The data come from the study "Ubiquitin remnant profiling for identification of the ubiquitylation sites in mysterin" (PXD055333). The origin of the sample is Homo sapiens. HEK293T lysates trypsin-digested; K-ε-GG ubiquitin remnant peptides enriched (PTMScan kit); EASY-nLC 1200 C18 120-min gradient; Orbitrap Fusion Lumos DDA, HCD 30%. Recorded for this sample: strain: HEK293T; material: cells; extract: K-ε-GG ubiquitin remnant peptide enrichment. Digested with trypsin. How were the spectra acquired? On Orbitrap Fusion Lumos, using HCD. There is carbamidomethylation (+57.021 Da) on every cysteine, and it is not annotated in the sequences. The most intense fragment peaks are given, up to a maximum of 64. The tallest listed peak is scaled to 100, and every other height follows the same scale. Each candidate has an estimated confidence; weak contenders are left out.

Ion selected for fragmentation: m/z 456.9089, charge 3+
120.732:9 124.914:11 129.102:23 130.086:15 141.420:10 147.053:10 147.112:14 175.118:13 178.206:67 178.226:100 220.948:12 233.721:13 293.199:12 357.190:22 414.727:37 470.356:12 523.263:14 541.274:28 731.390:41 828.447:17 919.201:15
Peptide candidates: {"K(gg)GGPSPGDVEAIK": "good"}
Mods: a diglycine remnant of ubiquitin on K1
Monoisotopic mass: 1367.7045 Da
Matched intensity: 43%
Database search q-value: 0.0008
From protein: U2 small nuclear ribonucleoprotein A' (SNRPA1, P09661)
Residues: 193-205
Annotated peaks:
m/z 129.10: y1-H2O
m/z 130.09: y1-NH3
m/z 147.11: y1
m/z 357.19: b3
m/z 414.73: y8²⁺
m/z 523.26: b5-H2O
m/z 541.27: b5
m/z 731.39: y7
m/z 828.45: y8